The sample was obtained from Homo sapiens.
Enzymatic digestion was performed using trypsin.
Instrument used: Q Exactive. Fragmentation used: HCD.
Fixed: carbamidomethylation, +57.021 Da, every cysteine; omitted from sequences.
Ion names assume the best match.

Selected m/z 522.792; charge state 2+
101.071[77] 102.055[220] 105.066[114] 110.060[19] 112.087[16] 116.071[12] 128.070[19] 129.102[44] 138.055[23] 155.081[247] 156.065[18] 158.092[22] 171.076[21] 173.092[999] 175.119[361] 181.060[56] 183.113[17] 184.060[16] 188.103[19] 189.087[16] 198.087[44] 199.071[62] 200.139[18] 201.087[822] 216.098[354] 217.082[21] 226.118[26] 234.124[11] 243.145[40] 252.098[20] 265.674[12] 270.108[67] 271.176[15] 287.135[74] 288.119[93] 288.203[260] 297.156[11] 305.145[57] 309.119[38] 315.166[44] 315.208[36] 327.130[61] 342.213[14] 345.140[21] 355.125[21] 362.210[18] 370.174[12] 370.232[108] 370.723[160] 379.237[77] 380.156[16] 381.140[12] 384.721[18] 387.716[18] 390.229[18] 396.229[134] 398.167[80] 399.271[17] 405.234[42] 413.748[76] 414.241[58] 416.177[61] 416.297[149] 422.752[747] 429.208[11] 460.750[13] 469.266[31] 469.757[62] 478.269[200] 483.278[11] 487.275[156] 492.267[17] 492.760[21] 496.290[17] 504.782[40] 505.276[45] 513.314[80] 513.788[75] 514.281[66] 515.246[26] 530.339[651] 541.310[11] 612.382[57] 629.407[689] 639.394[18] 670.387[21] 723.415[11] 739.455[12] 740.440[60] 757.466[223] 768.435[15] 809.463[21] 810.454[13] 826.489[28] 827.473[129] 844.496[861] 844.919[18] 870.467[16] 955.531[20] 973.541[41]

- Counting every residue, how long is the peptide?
  9 amino acid residues.

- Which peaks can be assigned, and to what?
  175.119 → y1+
288.203 → y2+
416.297 → y3+
530.339 → y4+
265.674 → y4++
629.407 → y5+
315.208 → y5++
757.466 → y6+
379.237 → y6++
844.496 → y7+
422.752 → y7++
973.541 → y8+
487.275 → y8++
201.087 → b2+
288.119 → b3+
416.177 → b4+
515.246 → b5+
870.467 → b8+
158.092 → y1-NH3+
271.176 → y2-NH3+
399.271 → y3-NH3+
513.314 → y4-NH3+
612.382 → y5-NH3+
740.440 → y6-NH3+
370.723 → y6-NH3++
826.489 → y7-H2O+
827.473 → y7-NH3+
413.748 → y7-H2O++
414.241 → y7-NH3++
955.531 → y8-H2O+
478.269 → y8-H2O++
270.108 → b3-H2O+
398.167 → b4-H2O+
173.092 → a2+
513.788 → prec-H2O++
514.281 → prec-NH3++
188.103 → internal SQ-CO
189.087 → internal ES-CO
198.087 → internal SQ-H2O
199.071 → internal ES-H2O
216.098 → internal SQ
217.082 → internal ES
243.145 → internal NK
297.156 → internal SQV-H2O
315.166 → internal SQV
327.130 → internal ESQ-H2O
342.213 → internal VNK
345.140 → internal ESQ
429.208 → internal SQVN
101.071 → imm Q
102.055 → imm E
112.087 → imm R-NH3

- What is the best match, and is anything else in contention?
  AESQVNKLR
ID confidence: confident, 99%
Close rivals: none in contention

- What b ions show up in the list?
  b2, b3, b4, b5 and b8.